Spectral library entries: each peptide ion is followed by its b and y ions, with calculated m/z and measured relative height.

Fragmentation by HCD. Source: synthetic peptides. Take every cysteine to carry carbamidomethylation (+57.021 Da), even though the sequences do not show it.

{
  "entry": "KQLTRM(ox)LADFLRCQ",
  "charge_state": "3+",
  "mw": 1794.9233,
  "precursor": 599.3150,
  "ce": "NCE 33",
  "mz": [147.076, 257.161, 307.107, 314.200, 362.184, 370.245, 387.718, 444.260, 463.208, 479.779, 537.292, 576.292, 610.826, 663.326, 713.850, 723.361, 770.392, 825.434, 834.421, 838.388, 909.425],
  "abundance": [666, 133, 155, 67, 22, 67, 89, 67, 178, 133, 178, 200, 44, 22, 244, 577, 955, 111, 999, 422, 178],
  "label": ["y1", "b2", "y2", "b5++", "y5++", "b3", "b6++", "b7++", "y3", "b8++", "b9++", "y4", "b10++", "y10++", "y11++", "y5", "y12++", "b13++", "y13++", "y6", "y7"]
}

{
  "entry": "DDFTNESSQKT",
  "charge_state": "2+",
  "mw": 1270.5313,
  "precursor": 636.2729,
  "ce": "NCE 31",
  "mz": [120.066, 231.061, 248.160, 376.219, 378.130, 463.251, 479.177, 550.283, 679.326, 722.263, 793.369, 894.416, 1041.485],
  "abundance": [140, 629, 490, 110, 260, 240, 140, 539, 260, 140, 719, 999, 300],
  "label": ["y1", "b2", "y2", "y3", "b3", "y4", "b4", "y5", "y6", "b6", "y7", "y8", "y9"]
}

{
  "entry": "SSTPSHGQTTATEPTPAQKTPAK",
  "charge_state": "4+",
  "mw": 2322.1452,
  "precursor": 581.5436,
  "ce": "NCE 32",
  "mz": [147.113, 175.071, 218.150, 276.119, 315.203, 346.870, 372.224, 416.250, 420.751, 471.274, 492.723, 519.801, 544.345, 578.765, 584.322, 621.990, 634.846, 651.001, 670.364, 672.404, 683.352, 717.034, 720.888, 743.441, 746.045, 771.412, 782.343, 826.382, 835.441, 840.494, 863.952, 883.390, 941.541, 975.998, 984.438, 1038.594, 1055.475, 1167.637, 1268.684, 1285.566],
  "abundance": [90, 230, 20, 10, 180, 40, 30, 90, 999, 80, 20, 759, 70, 10, 90, 60, 210, 30, 230, 110, 230, 110, 80, 90, 20, 50, 30, 20, 20, 839, 50, 30, 80, 20, 20, 410, 20, 20, 20, 20],
  "label": ["y1", "b2", "y2", "b3", "y3", "y10+++", "y7++", "y4", "y8++", "y9++", "b10++", "y10++", "y5", "b12++", "y11++", "y18+++", "y12++", "y19+++", "y13++", "y6", "y20+++", "y21+++", "y14++", "y7", "y22+++", "y15++", "b8", "b17++", "y16++", "y8", "y17++", "b9", "y9", "y19++", "b10", "y10", "b11", "y11", "y12", "b13"]
}

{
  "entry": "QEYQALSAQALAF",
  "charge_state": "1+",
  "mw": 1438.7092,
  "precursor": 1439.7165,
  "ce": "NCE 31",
  "mz": [258.108, 421.172, 549.230, 620.267, 733.352, 1090.516],
  "abundance": [593, 999, 718, 937, 500, 437],
  "label": ["b2", "b3", "b4", "b5", "b6", "b10"]
}

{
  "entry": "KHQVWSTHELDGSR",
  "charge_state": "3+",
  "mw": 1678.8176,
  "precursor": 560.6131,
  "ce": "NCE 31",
  "mz": [175.119, 266.161, 319.172, 394.220, 407.196, 434.199, 457.720, 493.288, 501.236, 502.757, 547.283, 567.278, 594.276, 623.820, 643.810, 676.326, 679.367, 681.333, 707.839, 766.399, 776.369, 813.385, 867.447, 914.433, 1001.465, 1187.544, 1286.612],
  "abundance": [163, 279, 720, 70, 674, 302, 93, 46, 232, 209, 976, 302, 441, 70, 465, 999, 46, 163, 558, 46, 744, 256, 93, 116, 232, 186, 93],
  "label": ["y1", "b2", "y3", "b3", "y7++", "y4", "y8++", "b4", "y9++", "b8++", "y5", "b9++", "y10++", "b10++", "y11++", "y6", "b5", "b11++", "y12++", "b6", "y13++", "y7", "b7", "y8", "y9", "y10", "y11"]
}

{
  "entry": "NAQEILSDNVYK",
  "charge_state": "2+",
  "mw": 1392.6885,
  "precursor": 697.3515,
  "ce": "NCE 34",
  "mz": [147.113, 186.087, 310.176, 314.146, 363.177, 409.245, 443.188, 523.287, 556.273, 638.314, 725.346, 838.430, 951.515, 1080.557, 1208.616],
  "abundance": [200, 380, 609, 679, 20, 150, 500, 360, 90, 250, 949, 999, 599, 470, 110],
  "label": ["y1", "b2", "y2", "b3", "y6++", "y3", "b4", "y4", "b5", "y5", "y6", "y7", "y8", "y9", "y10"]
}

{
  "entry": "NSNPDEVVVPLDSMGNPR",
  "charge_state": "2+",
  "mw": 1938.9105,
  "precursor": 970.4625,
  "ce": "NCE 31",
  "mz": [175.119, 202.082, 272.172, 316.125, 443.236, 574.277, 657.247, 661.309, 756.316, 776.336, 855.384, 889.420, 986.472, 1085.541, 1184.609, 1283.678, 1412.720, 1527.747, 1624.800],
  "abundance": [10, 140, 60, 50, 20, 20, 40, 240, 70, 30, 40, 20, 999, 390, 370, 120, 50, 20, 150],
  "label": ["y1", "b2", "y2", "b3", "y4", "y5", "b6", "y6", "b7", "y7", "b8", "y8", "y9", "y10", "y11", "y12", "y13", "y14", "y15"]
}

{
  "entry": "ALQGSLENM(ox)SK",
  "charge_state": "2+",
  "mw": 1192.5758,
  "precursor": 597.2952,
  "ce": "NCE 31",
  "mz": [147.113, 185.128, 234.145, 313.187, 369.179, 370.208, 381.180, 412.695, 457.241, 495.223, 505.235, 561.777, 624.266, 737.350, 824.382, 881.403, 1009.462],
  "abundance": [44, 439, 99, 132, 121, 44, 99, 22, 22, 439, 143, 33, 450, 209, 230, 999, 187],
  "label": ["y1", "b2", "y2", "b3", "y6++", "b4", "y3", "y7++", "b5", "y4", "y9++", "y10++", "y5", "y6", "y7", "y8", "y9"]
}

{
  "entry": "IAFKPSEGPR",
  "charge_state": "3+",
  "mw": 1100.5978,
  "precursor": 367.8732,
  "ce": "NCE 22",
  "mz": [175.119, 185.128, 321.664, 329.193, 385.711, 458.236, 459.246, 494.764, 545.268, 642.321, 770.416],
  "abundance": [10, 130, 60, 60, 200, 20, 290, 999, 20, 899, 40],
  "label": ["y1", "b2", "y6++", "y3", "y7++", "y4", "y8++", "y9++", "y5", "y6", "y7"]
}

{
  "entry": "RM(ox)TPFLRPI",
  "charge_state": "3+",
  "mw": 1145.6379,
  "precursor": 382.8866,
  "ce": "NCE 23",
  "mz": [203.099, 229.155, 249.674, 251.626, 304.144, 371.734, 385.256, 405.191, 459.753, 498.340, 645.408, 649.313, 742.461],
  "abundance": [80, 60, 30, 50, 130, 150, 240, 589, 40, 999, 420, 110, 170],
  "label": ["b3++", "y2", "y4++", "b4++", "b2", "y6++", "y3", "b3", "b7++", "y4", "y5", "b5", "y6"]
}

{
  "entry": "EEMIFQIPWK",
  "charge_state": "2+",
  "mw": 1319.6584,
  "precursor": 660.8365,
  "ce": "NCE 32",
  "mz": [147.113, 259.092, 333.192, 390.133, 430.245, 503.217, 543.329, 671.388, 818.456, 931.540, 1062.580],
  "abundance": [40, 380, 100, 130, 999, 20, 140, 90, 460, 120, 70],
  "label": ["y1", "b2", "y2", "b3", "y3", "b4", "y4", "y5", "y6", "y7", "y8"]
}

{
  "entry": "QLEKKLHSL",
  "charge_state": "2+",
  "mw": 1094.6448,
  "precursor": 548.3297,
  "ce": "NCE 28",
  "mz": [110.071, 132.102, 219.134, 242.150, 356.193, 363.237, 439.266, 482.782, 484.300, 597.372, 725.467, 854.509, 877.525],
  "abundance": [166, 999, 833, 416, 500, 250, 666, 833, 250, 333, 500, 916, 166],
  "label": ["immonium H", "y1", "y2", "b2", "y3", "y6++", "b7++", "b8++", "y8++", "y5", "y6", "y7", "b7"]
}